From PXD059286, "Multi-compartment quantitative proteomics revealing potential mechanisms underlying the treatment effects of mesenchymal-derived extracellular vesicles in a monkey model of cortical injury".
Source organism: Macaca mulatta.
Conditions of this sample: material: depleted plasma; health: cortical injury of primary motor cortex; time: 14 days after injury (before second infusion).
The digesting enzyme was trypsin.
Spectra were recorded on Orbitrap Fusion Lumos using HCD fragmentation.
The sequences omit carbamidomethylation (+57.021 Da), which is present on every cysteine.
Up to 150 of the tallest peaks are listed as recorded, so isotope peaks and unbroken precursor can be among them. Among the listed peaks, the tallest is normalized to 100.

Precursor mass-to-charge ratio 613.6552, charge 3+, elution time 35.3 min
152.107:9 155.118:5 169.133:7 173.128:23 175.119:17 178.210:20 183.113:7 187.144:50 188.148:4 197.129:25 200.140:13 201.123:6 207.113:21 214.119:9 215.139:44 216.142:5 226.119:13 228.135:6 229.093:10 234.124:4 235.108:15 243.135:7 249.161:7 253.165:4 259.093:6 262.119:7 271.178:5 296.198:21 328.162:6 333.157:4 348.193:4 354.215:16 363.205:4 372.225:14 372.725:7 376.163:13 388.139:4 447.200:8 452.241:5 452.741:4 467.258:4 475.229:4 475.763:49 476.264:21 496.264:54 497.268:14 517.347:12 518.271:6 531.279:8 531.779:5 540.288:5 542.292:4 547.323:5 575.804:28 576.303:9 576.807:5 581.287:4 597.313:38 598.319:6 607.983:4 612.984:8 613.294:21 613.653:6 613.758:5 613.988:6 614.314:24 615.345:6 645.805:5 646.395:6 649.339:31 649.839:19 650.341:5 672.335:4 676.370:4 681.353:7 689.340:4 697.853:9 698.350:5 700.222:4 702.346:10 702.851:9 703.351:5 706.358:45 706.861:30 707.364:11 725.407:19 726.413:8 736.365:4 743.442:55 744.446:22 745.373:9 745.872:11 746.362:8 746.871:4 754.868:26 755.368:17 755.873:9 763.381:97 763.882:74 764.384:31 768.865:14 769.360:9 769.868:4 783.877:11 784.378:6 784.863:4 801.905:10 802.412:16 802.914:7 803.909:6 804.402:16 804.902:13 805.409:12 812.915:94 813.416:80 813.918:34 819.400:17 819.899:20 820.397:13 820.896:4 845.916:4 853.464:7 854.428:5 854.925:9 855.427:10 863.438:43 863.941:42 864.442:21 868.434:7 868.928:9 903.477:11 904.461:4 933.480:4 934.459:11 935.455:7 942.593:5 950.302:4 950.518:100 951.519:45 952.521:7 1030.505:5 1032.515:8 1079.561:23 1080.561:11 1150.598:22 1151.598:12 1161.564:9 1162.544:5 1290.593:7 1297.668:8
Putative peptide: LTVNNFAEPQKTPSHR (prob. 99%)
Theoretical neutral mass: 1837.9435 Da; Precursor error: +0.1 ppm; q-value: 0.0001; Neutral mass: 1837.944 Da; Order not fixed by the main ion series: P13-H15
Peak assignments: 173.128 -> internal TV-CO | 175.119 -> y1 | 183.113 -> internal TV-H2O | 187.144 -> a2 | 188.148 -> a2 iso1 | 197.129 -> b2-H2O | 201.123 -> internal TV | 214.119 -> internal VN | 215.139 -> b2 | 216.142 -> b2 iso1 | 226.119 -> internal PQ | 229.093 -> internal NN | 234.124 -> internal NF-CO | 262.119 -> internal NF | 296.198 -> b3-H2O | 328.162 -> internal VNN | 333.157 -> internal NFA | 354.215 -> internal PQK | 363.205 -> y6²⁺ | 376.163 -> internal NNF | 447.200 -> internal NNFA | 475.229 -> internal VNNF | 475.763 -> y8²⁺ | 476.264 -> y8²⁺ iso1 | 496.264 -> y4 | 497.268 -> y4 iso1 | 531.279 -> y9-H2O²⁺ | 531.779 -> y9-H2O²⁺ iso1 | 540.288 -> y9²⁺ | 542.292 -> b5 | 575.804 -> y10²⁺ | 576.303 -> y10²⁺ iso1 | 576.807 -> y10²⁺ iso2 | 597.313 -> y5 | 598.319 -> y5 iso1 | 607.983 -> parent-NH3³⁺ | 613.653 -> parent³⁺ | 613.988 -> parent³⁺ iso1 | 649.339 -> y11²⁺ | 649.839 -> y11²⁺ iso1 | 650.341 -> y11²⁺ iso2 | 672.335 -> b6-NH3 | 706.358 -> y12²⁺ | 706.861 -> y12²⁺ iso1 | 707.364 -> y12²⁺ iso2 | 725.407 -> y6 | 726.413 -> y6 iso1 | 754.868 -> y13-NH3²⁺ | 755.368 -> y13-NH3²⁺ iso1 | 755.873 -> y13-NH3²⁺ iso2 | 763.381 -> y13²⁺ | 763.882 -> y13²⁺ iso1 | 764.384 -> y13²⁺ iso2 | 804.402 -> y14-NH3²⁺ | 804.902 -> y14-NH3²⁺ iso1 | 812.915 -> y14²⁺ | 813.416 -> y14²⁺ iso1 | 813.918 -> y14²⁺ iso2 | 853.464 -> y7 | 854.428 -> y15-H2O²⁺ | 854.925 -> y15-NH3²⁺ | 855.427 -> y15-NH3²⁺ iso1 | 863.438 -> y15²⁺ | 863.941 -> y15²⁺ iso1 | 864.442 -> y15²⁺ iso2 | 950.518 -> y8 | 951.519 -> y8 iso1 | 952.521 -> y8 iso2 | 1079.561 -> y9 | 1080.561 -> y9 iso1 | 1150.598 -> y10 | 1151.598 -> y10 iso1 | 1297.668 -> y11
Apparently also in the isolation window: AKAYLEEECPETLRK (3+), giving 200.140 -> b2 | 271.178 -> b3 | 517.347 -> y4 | 547.323 -> b5 | 676.370 -> b6 | 743.442 -> y6 | 805.409 -> b7 | 903.477 -> y7 | 934.459 -> b8 | 1032.515 -> y8 | 1161.564 -> y9 | 1290.593 -> y10